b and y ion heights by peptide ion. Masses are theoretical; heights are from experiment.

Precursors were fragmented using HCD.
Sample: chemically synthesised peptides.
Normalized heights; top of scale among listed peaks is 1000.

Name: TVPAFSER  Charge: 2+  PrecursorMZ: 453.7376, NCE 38
(175.119, 660) "y1+"
(201.123, 324) "b2+"
(353.680, 183) "y6++"
(391.194, 215) "y3+"
(538.262, 801) "y4+"
(609.299, 1000) "y5+"
(706.352, 838) "y6+"

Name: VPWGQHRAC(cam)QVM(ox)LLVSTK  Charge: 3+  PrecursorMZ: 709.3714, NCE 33
(147.113, 1000) "y1+"
(197.128, 460) "b2+"
(248.160, 556) "y2+"
(335.193, 872) "y3+"
(434.261, 352) "y4+"
(547.345, 170) "y5+"
(610.791, 337) "b10++"
(660.325, 437) "b11++"
(660.429, 140) "y6+"
(705.347, 156) "b6+"
(711.384, 85) "y12++"
(733.843, 434) "b12++"
(779.913, 124) "y13++"
(790.385, 304) "b13++"
(843.943, 114) "y14++"
(846.927, 181) "b14++"
(872.453, 918) "y15++"
(896.461, 96) "b15++"
(932.485, 173) "b8+"
(965.493, 836) "y16++"
(1014.019, 179) "y17++"
(1220.574, 132) "b10+"
(1319.643, 138) "b11+"

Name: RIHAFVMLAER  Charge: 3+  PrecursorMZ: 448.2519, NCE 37
(175.119, 1000) "y1+"
(204.129, 572) "b3++"
(239.648, 387) "b4++"
(270.192, 143) "b2+"
(304.162, 79) "y2+"
(313.182, 188) "b5++"
(375.199, 385) "y3+"
(407.251, 812) "b3+"
(478.288, 910) "b4+"
(488.283, 673) "y4+"
(619.323, 855) "y5+"
(625.357, 521) "b5+"
(718.392, 400) "y6+"
(724.425, 150) "b6+"
(855.466, 80) "b7+"
(865.460, 131) "y7+"

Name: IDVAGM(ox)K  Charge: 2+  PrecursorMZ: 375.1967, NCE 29
(147.113, 900) "y1+"
(229.118, 845) "b2+"
(294.148, 178) "y2+"
(351.170, 541) "y3+"
(422.207, 793) "y4+"
(521.275, 729) "y5+"
(636.302, 1000) "y6+"

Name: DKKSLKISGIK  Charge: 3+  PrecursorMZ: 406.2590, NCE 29
(147.113, 794) "y1+"
(244.129, 140) "b2+"
(259.171, 101) "y5++"
(260.197, 95) "y2+"
(317.218, 130) "y3+"
(323.218, 130) "y6++"
(350.721, 515) "b6++"
(372.224, 53) "b3+"
(379.760, 34) "y7++"
(404.250, 1000) "y4+"
(407.263, 216) "b7++"
(423.276, 182) "y8++"
(450.779, 42) "b8++"
(459.256, 66) "b4+"
(479.290, 274) "b9++"
(487.324, 720) "y9++"
(517.334, 671) "y5+"
(535.832, 224) "b10++"
(551.371, 57) "y10++"
(572.340, 160) "b5+"
(645.429, 150) "y6+"
(700.435, 128) "b6+"
(758.513, 45) "y7+"
(813.519, 36) "b7+"
(845.545, 129) "y8+"
(957.573, 52) "b9+"

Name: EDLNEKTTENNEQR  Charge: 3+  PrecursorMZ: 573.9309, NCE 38
(175.119, 397) "y1+"
(245.077, 476) "b2+"
(273.635, 10) "y4++"
(303.178, 956) "y2+"
(330.657, 8) "y5++"
(432.220, 428) "y3+"
(445.702, 7) "y7++"
(472.204, 37) "b4+"
(496.226, 9) "y8++"
(546.263, 648) "y4+"
(560.273, 271) "y9++"
(601.246, 25) "b5+"
(624.794, 92) "y10++"
(660.306, 1000) "y5+"
(681.816, 126) "y11++"
(729.341, 23) "b6+"
(738.358, 64) "y12++"
(773.337, 73) "b13++"
(789.349, 464) "y6+"
(795.871, 32) "y13++"
(830.389, 20) "b7+"
(890.396, 624) "y7+"
(931.437, 24) "b8+"
(991.444, 819) "y8+"
(1119.539, 133) "y9+"
(1248.582, 39) "y10+"
(1362.624, 12) "y11+"

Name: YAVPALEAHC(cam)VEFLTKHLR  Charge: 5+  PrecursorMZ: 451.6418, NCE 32
(175.119, 300) "y1+"
(213.135, 214) "y3++"
(235.108, 1000) "b2+"
(277.182, 49) "y4++"
(288.203, 191) "y2+"
(327.706, 217) "y5++"
(334.176, 519) "b3+"
(384.248, 127) "y6++"
(425.262, 822) "y3+"
(431.229, 234) "b4+"
(457.782, 280) "y7++"
(480.591, 558) "y11+++"
(502.266, 357) "b5+"
(504.270, 202) "y12+++"
(522.303, 93) "y8++"
(547.284, 231) "y13+++"
(553.357, 453) "y4+"
(571.838, 143) "y9++"
(584.979, 198) "y14+++"
(615.350, 37) "b6+"
(651.853, 424) "y10++"
(654.405, 959) "y5+"
(720.382, 238) "y11++"
(755.901, 104) "y12++"
(767.489, 293) "y6+"
(820.422, 74) "y13++"
(914.557, 180) "y7+"
(1043.600, 203) "y8+"
(1142.668, 77) "y9+"
(1302.699, 73) "y10+"

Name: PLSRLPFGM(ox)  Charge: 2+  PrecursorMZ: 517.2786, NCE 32
(166.053, 403) "y1+"
(211.144, 226) "b2+"
(223.075, 404) "y2+"
(227.642, 8) "b4++"
(284.184, 76) "b5++"
(298.176, 31) "b3+"
(332.711, 107) "b6++"
(370.143, 76) "y3+"
(406.245, 76) "b7++"
(434.756, 64) "b8++"
(454.277, 237) "b4+"
(467.196, 269) "y4+"
(468.752, 12) "y8++"
(567.361, 302) "b5+"
(580.280, 51) "y5+"
(664.414, 52) "b6+"
(736.381, 54) "y6+"
(811.482, 372) "b7+"
(823.413, 1000) "y7+"
(868.504, 325) "b8+"
(936.497, 503) "y8+"

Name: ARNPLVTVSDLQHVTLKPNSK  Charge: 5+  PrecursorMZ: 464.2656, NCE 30
(147.113, 87) "y1+"
(220.124, 25) "b4++"
(228.146, 15) "b2+"
(234.145, 26) "y2+"
(276.666, 41) "b5++"
(342.188, 1000) "b3+"
(348.188, 18) "y3+"
(376.724, 22) "b7++"
(394.237, 19) "y7++"
(439.241, 88) "b4+"
(445.241, 402) "y4+"
(460.593, 41) "y12+++"
(489.604, 95) "y13+++"
(512.301, 172) "y9++"
(552.325, 479) "b5+"
(573.336, 95) "y5+"
(576.330, 18) "y10++"
(589.332, 16) "y16+++"
(632.872, 167) "y11++"
(651.394, 105) "b6+"
(686.420, 62) "y6+"
(690.386, 117) "y12++"
(733.902, 606) "y13++"
(752.441, 65) "b7+"
(783.436, 182) "y14++"
(787.467, 213) "y7+"
(833.960, 73) "y15++"
(886.536, 90) "y8+"
(1023.595, 117) "y9+"
(1151.653, 16) "y10+"